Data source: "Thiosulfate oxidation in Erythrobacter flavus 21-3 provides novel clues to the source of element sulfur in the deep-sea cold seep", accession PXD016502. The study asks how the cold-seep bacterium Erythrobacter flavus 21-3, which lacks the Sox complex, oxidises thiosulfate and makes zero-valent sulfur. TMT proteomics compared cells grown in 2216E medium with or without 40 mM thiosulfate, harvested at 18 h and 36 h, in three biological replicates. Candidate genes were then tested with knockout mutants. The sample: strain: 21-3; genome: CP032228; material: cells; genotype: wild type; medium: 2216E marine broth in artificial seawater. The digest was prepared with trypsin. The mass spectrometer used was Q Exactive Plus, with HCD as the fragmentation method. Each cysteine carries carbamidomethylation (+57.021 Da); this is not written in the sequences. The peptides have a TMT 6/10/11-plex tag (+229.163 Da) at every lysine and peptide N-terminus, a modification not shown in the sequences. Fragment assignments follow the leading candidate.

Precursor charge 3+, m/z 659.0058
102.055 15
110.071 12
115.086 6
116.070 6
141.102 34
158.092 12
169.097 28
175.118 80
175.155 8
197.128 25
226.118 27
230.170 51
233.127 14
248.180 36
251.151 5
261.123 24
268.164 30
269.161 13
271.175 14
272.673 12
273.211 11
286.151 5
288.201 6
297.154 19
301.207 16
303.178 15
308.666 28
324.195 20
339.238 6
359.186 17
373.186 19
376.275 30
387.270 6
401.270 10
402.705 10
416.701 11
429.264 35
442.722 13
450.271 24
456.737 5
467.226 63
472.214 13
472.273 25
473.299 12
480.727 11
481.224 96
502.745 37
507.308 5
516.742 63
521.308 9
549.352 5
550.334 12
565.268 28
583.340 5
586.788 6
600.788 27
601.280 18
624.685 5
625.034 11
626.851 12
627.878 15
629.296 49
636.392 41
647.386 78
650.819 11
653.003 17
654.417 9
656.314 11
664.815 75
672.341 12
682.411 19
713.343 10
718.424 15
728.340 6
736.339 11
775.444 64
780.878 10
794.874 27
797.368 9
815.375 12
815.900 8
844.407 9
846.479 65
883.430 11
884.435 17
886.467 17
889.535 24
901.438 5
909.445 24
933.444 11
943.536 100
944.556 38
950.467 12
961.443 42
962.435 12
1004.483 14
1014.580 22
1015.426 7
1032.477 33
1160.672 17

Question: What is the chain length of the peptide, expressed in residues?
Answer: 16 residues in total.

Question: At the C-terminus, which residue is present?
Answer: R, arginine.

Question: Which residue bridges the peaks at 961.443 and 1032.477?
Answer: The gap is 71.034, which matches alanine (A), residue mass 71.037.

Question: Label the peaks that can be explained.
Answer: y1+ 175.118, y2+ 288.201, y3+ 387.270, y4+ 550.334, y5+ 647.386, y5++ 324.195, y6+ 718.424, y7+ 775.444, y8+ 846.479, y9+ 943.536, y9++ 472.273, y10+ 1014.580, y15++ 815.900, b2++ 251.151, b3++ 308.666, b4++ 373.186, b5++ 416.701, b6+ 961.443, b6++ 481.224, b7+ 1032.477, b7++ 516.742, b8++ 565.268, b9++ 600.788, b10++ 629.296, b11++ 664.815, b12++ 713.343, b13++ 794.874, b14++ 844.407, y1-NH3+ 158.092, y2-NH3+ 271.175, b4-NH3+ 728.340, b5-NH3+ 815.375, b6-H2O++ 472.214, a2+ 473.299, a6+ 933.444, a7+ 1004.483, prec-H2O+++ 653.003, int(AP-CO) 141.102, int(AP) 169.097, int(PAG) 226.118, int(PY-CO) 233.127, int(PY) 261.123, int(APAG) 297.154, Imm-E 102.055, tag ion 230.170

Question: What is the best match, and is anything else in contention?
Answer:
1. DRDESEAPAGAPYVIR [0.99]

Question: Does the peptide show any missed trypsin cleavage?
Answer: The peptide has 1, after R2.

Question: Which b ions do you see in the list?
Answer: b2, b3, b4, b5, b6, b7, b8, b9, b10, b11, b12, b13 and b14.

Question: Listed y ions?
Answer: y1, y2, y3, y4, y5, y6, y7, y8, y9, y10 and y15.

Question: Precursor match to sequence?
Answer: We calculate m/z 659.0076, so the error is -2.7 ppm.